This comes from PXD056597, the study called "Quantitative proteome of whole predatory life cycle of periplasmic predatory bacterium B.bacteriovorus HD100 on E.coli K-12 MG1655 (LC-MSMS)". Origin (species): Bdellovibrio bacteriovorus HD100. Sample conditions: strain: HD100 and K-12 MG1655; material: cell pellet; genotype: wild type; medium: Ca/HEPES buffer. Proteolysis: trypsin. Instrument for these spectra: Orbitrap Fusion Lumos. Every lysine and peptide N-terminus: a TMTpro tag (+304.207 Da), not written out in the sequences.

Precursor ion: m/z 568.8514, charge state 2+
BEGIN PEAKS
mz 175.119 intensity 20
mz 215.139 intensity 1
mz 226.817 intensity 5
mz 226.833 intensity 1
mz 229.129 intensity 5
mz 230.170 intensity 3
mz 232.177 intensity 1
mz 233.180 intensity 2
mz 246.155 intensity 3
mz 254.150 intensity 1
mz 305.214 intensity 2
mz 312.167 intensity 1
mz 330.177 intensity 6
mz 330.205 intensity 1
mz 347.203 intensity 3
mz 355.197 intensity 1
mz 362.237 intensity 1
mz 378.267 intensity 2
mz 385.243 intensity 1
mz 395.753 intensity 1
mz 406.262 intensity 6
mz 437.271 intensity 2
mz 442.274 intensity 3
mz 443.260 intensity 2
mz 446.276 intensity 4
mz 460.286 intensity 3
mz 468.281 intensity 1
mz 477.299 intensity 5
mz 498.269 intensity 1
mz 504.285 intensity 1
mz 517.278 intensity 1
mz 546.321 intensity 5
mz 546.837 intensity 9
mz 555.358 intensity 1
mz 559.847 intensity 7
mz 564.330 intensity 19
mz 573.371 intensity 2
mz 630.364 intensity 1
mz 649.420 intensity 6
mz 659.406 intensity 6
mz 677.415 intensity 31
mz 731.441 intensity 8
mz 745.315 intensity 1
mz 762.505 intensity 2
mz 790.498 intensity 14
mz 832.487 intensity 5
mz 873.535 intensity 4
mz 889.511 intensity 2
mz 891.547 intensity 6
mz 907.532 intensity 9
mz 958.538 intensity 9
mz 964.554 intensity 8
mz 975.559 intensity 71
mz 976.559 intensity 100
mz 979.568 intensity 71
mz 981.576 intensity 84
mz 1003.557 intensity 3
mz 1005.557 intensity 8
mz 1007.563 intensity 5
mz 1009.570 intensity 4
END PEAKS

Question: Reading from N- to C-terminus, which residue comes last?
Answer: Arginine, symbol R.

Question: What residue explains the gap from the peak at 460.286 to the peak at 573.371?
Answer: Taking the difference yields 113.085, in agreement with leucine or isoleucine (L/I), residue mass 113.084.

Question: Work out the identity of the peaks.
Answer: 175.12: y1+ +R, 246.16: y2+ +A, 347.20: y3+ +T, 460.29: y4+ +I, 573.37: y5+ +I, 731.44: y7+ +AS, 406.26: b1+ +T, 477.30: b2+ +A, 564.33: b3+ +S, 677.42: b4+ +I, 790.50: b5+ +I, 891.55: b6+ +T, 229.13: y2-NH3+, 330.18: y3-NH3+, 442.27: y4-H2O+, 443.26: y4-NH3+, 555.36: y5-H2O+, 546.32: b3-H2O+, 659.41: b4-H2O+, 873.54: b6-H2O+, 378.27: a1+, 649.42: a4+, 762.51: a5+, 559.85: p-H2O++, 385.24: int ASII, 305.21: tag ion

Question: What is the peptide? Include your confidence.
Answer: TASIITAR
Estimated probability: 0.99